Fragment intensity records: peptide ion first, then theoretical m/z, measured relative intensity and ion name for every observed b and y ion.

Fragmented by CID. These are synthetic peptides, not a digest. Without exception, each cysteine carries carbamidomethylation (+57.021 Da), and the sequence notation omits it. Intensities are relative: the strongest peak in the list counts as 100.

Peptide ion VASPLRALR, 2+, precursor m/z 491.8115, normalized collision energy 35
171.113   23 b2
175.119   66 y1
258.145   16 b3
258.174   16 y4^2
288.203   11 y2
314.716   2 y5^2
348.214   1 b7^2
359.240   35 y3
363.243   70 y6^2
406.759   85 y7^2
442.277   43 y8^2
468.282   13 b5
515.341   4 y4
624.383   17 b6
628.425   4 y5
695.420   14 b7
725.478   15 y6
808.504   100 b8
812.510   10 y7
883.547   2 y8

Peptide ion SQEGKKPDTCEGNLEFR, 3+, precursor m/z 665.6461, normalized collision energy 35
216.098   11 b2
226.119   1 y3^2
322.187   39 y2
345.140   7 b3
368.193   1 y6^2
378.206   1 b7^2
402.162   2 b4
435.719   6 b8^2
451.230   11 y3
486.243   2 b9^2
512.729   3 y8^2
530.257   4 b5
563.253   6 y9^2
564.314   13 y4
566.259   5 b10^2
630.780   32 b11^2
658.352   8 b6
659.291   5 b12^2
669.293   1 y11^2
678.357   9 y5
716.312   7 b13^2
733.341   25 y12^2
735.378   39 y6
755.405   3 b7
772.854   5 b14^2
797.388   8 y13^2
825.899   66 y14^2
837.375   40 b15^2
864.421   25 y7
870.432   9 b8
890.420   100 y15^2
910.910   2 b16^2
954.449   1 y16^2
971.479   2 b9
1024.452   8 y8
1125.499   13 y9
1131.510   1 b10
1240.526   1 y10
1260.552   1 b11
1317.574   1 b12
1337.579   13 y11
1431.617   1 b13
1465.674   1 y12

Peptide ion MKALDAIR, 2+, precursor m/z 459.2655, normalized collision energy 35
175.119   2 y1
260.143   17 b2
280.149   1 b5^2
288.203   1 y2
294.179   1 y5^2
331.180   7 b3
359.240   13 y3
372.210   1 b7^2
393.745   17 y7^2
444.264   4 b4
474.267   13 y4
559.291   8 b5
587.351   22 y5
630.328   1 b6
658.388   100 y6
743.412   2 b7
786.483   7 y7

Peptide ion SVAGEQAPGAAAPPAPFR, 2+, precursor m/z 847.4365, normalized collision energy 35
258.145   1 b3
315.166   1 b4
419.240   12 y3
444.209   1 b5
449.251   1 y9^2
490.277   1 y4
526.288   1 y11^2
561.806   1 y12^2
572.267   3 b6
587.330   2 y5
643.305   18 b7
684.383   100 y6
690.357   1 y14^2
718.868   2 y15^2
740.357   2 b8
754.386   10 y16^2
755.420   19 y7
797.379   2 b9
803.920   1 y17^2
826.457   12 y8
868.416   6 b10
897.494   1 y9
939.453   12 b11
954.516   3 y10
1010.490   63 b12
1051.568   72 y11
1107.543   2 b13
1122.605   14 y12
1204.596   1 b14
1250.664   6 y13
1275.633   10 b15
1372.686   1 b16
1379.707   1 y14
1436.728   1 y15
1507.765   1 y16
1519.754   2 b17

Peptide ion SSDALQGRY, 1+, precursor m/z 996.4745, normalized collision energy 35
290.098   1 b3
338.182   1 y2
361.135   1 b4
395.204   1 y3
474.219   2 b5
523.262   1 y4
602.278   1 b6
636.346   2 y5
659.299   1 b7
707.383   100 y6
815.401   11 b8
822.410   4 y7
909.442   1 y8

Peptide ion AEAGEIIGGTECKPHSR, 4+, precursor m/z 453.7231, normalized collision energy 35
166.092   1 y4^3
175.119   1 y1
200.109   1 y3^2
201.087   34 b2
262.134   1 y6^3
262.151   1 y2
272.124   5 b3
312.682   1 y5^2
329.146   1 b4
338.831   1 y8^3
357.838   4 y9^3
376.845   23 y10^3
392.698   3 y6^2
399.210   1 y3
414.540   20 y11^3
457.219   1 y7^2
458.188   1 b5
495.249   4 y13^3
496.263   2 y4
507.743   6 y8^2
514.256   37 y14^3
536.254   11 y9^2
546.591   1 b16^3
564.764   100 y10^2
571.272   23 b6
621.306   20 y11^2
677.848   8 y12^2
684.356   3 b7
707.338   1 b14^2
741.378   1 b8
742.370   2 y13^2
770.880   1 y14^2
784.388   1 y6
798.399   1 b9
899.447   1 b10
913.431   1 y7
1128.521   1 y10

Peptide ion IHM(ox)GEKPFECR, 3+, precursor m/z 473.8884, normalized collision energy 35
175.119   1 y1
228.107   1 b4^2
251.150   24 b2
292.628   1 b5^2
306.134   1 y4^2
335.150   8 y2
354.660   28 y5^2
356.676   1 b6^2
398.186   4 b3
405.202   2 b7^2
418.708   4 y6^2
455.207   12 b4
464.192   17 y3
483.229   9 y7^2
511.740   19 y8^2
543.258   4 b9^2
584.250   23 b5
585.258   100 y9^2
611.261   6 y4
623.273   1 b10^2
653.787   8 y10^2
708.313   17 y5
712.345   5 b6
809.397   1 b7
836.408   1 y6
965.451   1 y7
1022.472   1 y8
1085.508   1 b9

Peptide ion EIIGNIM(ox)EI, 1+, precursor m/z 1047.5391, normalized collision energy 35
356.218   1 b3
408.180   19 y3
413.239   1 b4
521.264   12 y4
527.282   12 b5
635.307   6 y5
640.366   33 b6
692.328   37 y6
787.402   27 b7
805.412   100 y7
916.444   55 b8
918.496   2 y8

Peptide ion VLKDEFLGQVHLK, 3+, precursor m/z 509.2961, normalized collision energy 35
147.113   1 y1
171.131   1 b3^2
199.132   1 y3^2
213.160   7 b2
248.666   1 y4^2
260.197   6 y2
293.166   1 b5^2
312.695   1 y5^2
341.206   15 y6^2
341.255   15 b3
366.700   5 b6^2
397.256   20 y3
397.748   20 y7^2
423.242   7 b7^2
451.753   2 b8^2
456.282   3 b4
471.282   6 y8^2
496.324   17 y4
515.782   1 b9^2
535.803   3 y9^2
565.316   1 b10^2
585.324   6 b5
593.317   12 y10^2
624.383   11 y5
633.846   16 b11^2
657.364   100 y11^2
681.404   77 y6
690.388   13 b12^2
713.906   25 y12^2
732.393   35 b6
794.488   9 y7
845.477   9 b7
902.498   3 b8
941.557   1 y8
1030.557   1 b9
1070.599   1 y9
1129.625   1 b10
1185.626   1 y10
1266.684   1 b11

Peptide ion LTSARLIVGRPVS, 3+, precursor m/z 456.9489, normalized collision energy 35
205.118   1 y2
215.139   13 b2
258.150   1 y5^2
265.158   1 b5^2
302.171   1 y3
307.685   8 y6^2
321.700   3 b6^2
364.227   22 y7^2
373.208   1 b4
378.242   12 b7^2
420.769   1 y8^2
427.777   10 b8^2
458.272   1 y4
498.819   1 y9^2
515.294   15 y5
529.309   1 b5
534.338   5 y10^2
577.854   100 y11^2
582.864   1 b11^2
614.362   29 y6
628.378   17 y12^2
632.398   13 b12^2
642.393   4 b6
727.446   1 y7
755.477   4 b7
840.530   1 y8
854.546   1 b8
996.631   1 y9